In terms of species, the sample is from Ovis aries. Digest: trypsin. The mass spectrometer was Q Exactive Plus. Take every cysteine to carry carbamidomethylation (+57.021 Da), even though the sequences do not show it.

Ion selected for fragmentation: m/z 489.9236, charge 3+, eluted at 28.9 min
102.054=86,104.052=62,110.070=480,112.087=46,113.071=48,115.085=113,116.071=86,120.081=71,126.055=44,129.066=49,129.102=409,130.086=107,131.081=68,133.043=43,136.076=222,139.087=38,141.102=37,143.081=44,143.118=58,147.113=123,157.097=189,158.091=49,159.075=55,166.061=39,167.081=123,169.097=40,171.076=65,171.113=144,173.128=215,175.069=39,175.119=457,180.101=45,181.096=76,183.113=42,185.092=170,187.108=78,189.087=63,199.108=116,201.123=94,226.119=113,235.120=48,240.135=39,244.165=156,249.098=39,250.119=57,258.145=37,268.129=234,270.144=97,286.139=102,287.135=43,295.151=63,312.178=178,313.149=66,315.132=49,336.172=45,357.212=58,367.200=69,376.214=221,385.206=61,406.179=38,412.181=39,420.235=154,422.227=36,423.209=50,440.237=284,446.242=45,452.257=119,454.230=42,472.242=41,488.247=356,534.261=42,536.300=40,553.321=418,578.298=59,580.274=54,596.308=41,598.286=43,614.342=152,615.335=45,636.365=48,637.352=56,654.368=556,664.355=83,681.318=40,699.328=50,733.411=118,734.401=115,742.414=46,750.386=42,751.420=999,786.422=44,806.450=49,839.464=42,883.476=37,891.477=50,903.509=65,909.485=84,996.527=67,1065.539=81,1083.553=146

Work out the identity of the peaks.
110.070 -> imm. H | 112.087 -> imm. R-17 | 131.081 -> int GT-28 | 157.097 -> a2 | 158.091 -> y1-17 | 159.075 -> int GT | 167.081 -> b2-18 | 169.097 -> int VS-18 | 171.076 -> int ST-18 | 171.113 -> int TP-28 | 173.128 -> int TV-28 | 175.069 -> int SS | 175.119 -> y1 | 181.096 -> int TP-18 | 183.113 -> int TV-18 | 185.092 -> b2 | 187.108 -> int VS | 189.087 -> int ST | 199.108 -> int TP | 201.123 -> int TV | 258.145 -> a3 | 268.129 -> b3-18 | 286.139 -> b3 | 295.151 -> y2-17 | 312.178 -> y2 | 357.212 -> a4 | 367.200 -> b4-18 | 376.214 -> y6(2+) | 385.206 -> b4 | 422.227 -> y3-18 | 423.209 -> y3-17 | 440.237 -> y3 | 446.242 -> y8-18(2+) | 454.230 -> b5-18 | 472.242 -> b5 | 553.321 -> y4 | 598.286 -> b7-18 | 654.368 -> y5 | 699.328 -> b8-18 | 733.411 -> y6-18 | 734.401 -> y6-17 | 751.420 -> y6 | 891.477 -> y8-18 | 909.485 -> y8 | 996.527 -> y9 | 1065.539 -> y10-18 | 1083.553 -> y10

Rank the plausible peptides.
PSTVSSGTPTLQHR
Estimated probability: 99%

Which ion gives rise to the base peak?
The signal at m/z 751.420 corresponds to y6, namely the last 6 residues (PTLQHR), charge 1+.

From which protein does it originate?
Uncharacterized protein (IQCN, A0AC11ESG5), residues 2837 to 2850.

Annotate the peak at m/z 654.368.
m/z 654.368 is assigned as y5, that is, the last 5 residues (TLQHR), charge 1+.

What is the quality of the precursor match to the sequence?
The calculated m/z comes out at 489.9232, for an error of +0.8 ppm.